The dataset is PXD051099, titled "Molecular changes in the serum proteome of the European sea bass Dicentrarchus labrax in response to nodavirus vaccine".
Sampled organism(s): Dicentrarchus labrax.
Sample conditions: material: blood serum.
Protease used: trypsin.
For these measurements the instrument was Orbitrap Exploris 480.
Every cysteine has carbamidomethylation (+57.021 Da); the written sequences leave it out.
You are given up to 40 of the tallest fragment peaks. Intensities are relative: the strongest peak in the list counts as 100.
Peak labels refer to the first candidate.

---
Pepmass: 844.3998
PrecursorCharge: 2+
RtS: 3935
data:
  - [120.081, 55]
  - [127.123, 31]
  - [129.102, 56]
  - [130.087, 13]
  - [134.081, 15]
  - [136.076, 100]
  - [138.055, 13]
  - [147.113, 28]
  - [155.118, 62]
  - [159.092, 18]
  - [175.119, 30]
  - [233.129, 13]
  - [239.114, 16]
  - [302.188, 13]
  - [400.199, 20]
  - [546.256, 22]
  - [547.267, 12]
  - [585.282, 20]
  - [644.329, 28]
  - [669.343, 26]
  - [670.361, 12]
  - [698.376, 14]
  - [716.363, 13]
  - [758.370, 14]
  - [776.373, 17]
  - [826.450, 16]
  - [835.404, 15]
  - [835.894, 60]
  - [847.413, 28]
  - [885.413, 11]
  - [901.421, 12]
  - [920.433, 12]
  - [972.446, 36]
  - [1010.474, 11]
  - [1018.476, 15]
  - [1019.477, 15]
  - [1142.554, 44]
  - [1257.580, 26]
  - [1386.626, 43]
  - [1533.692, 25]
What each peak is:
mz,ion
175.119,y1 +R
669.343,y5
885.413,y7 +TD
972.446,y8 +S
1142.554,y10 +GL
1257.580,y11 +D
1386.626,y12 +E
1533.692,y13 +F
155.118,b1 +(+26.02)-K
302.188,b2 +F
546.256,b4 +ED
716.363,b6 +GL
1019.477,b9 +STD
127.123,a1
835.404,prec-H2O^2
835.894,prec-NH3^2
120.081,immonium F
136.076,immonium Y
Peptide candidates: {"(+26.02)-KFEDGLSTDVYTMR": "85%"}
Modified residues: an acetaldehyde adduct on the N-terminus | Precursor error: -4.3 ppm | Matched intensity: 61% | Bond coverage: 8 of 13